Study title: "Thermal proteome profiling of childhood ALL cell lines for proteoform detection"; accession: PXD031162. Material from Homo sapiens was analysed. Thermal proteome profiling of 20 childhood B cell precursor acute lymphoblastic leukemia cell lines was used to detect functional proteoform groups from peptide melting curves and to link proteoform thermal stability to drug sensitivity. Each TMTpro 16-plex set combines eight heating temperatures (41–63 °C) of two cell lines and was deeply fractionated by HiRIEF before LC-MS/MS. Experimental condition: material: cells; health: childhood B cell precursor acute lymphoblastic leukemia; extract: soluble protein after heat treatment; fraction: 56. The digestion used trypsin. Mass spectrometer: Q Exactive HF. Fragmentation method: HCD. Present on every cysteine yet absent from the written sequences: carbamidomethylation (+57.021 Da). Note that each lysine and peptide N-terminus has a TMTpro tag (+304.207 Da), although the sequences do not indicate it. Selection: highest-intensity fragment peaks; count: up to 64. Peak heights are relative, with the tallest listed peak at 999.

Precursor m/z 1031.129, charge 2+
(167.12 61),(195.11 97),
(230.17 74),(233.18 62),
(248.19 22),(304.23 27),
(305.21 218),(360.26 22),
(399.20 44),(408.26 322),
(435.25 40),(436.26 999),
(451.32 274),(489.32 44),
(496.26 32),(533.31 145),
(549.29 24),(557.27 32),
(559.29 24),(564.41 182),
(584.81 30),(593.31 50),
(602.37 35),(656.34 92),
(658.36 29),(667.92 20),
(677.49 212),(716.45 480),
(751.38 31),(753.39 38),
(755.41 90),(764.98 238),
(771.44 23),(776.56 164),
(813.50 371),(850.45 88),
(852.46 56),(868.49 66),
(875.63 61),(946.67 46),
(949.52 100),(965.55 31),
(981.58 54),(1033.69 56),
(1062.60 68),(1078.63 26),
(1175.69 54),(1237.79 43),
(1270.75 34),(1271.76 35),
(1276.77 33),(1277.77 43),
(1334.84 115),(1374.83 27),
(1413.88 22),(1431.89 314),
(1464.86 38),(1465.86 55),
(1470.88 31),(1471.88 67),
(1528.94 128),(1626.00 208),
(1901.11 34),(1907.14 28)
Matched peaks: 167.12 = internal-PP-CO, 195.11 = internal-PP, 305.21 = tag ion, 399.20 = internal-PPGF, 408.26 = a1, 436.26 = b1, 451.32 = y1, 496.26 = internal-PPPGF, 533.31 = b2, 557.27 = internal-PPGFSA, 559.29 = internal-PGFSAV, 564.41 = y2, 593.31 = internal-PPPPGF, 602.37 = a3, 667.92 = y10(2+), 677.49 = y3, 716.45 = y11(2+), 764.98 = y12(2+), 776.56 = y4, 813.50 = y13(2+), 875.63 = y5, 946.67 = y6, 1033.69 = y7, 1237.79 = y9, 1334.84 = y10, 1413.88 = y11-H2O, 1431.89 = y11, 1528.94 = y12, 1626.00 = y13
Best candidate: MPPPPGFSAVVLLK
Posterior probability: 99%
PTMs: only the fixed ones | Chemical formula: C86[13C]14H163N17[15N]4O22S | Calculated mass: 2060.2353 Da | Matched intensity: 76% | Protein: E3 ubiquitin-protein ligase ZNF598 (ZNF598, Q86UK7) | Species: Homo sapiens | Observed mass: 2060.243 Da | Residues whose order the peaks leave open: G6-F7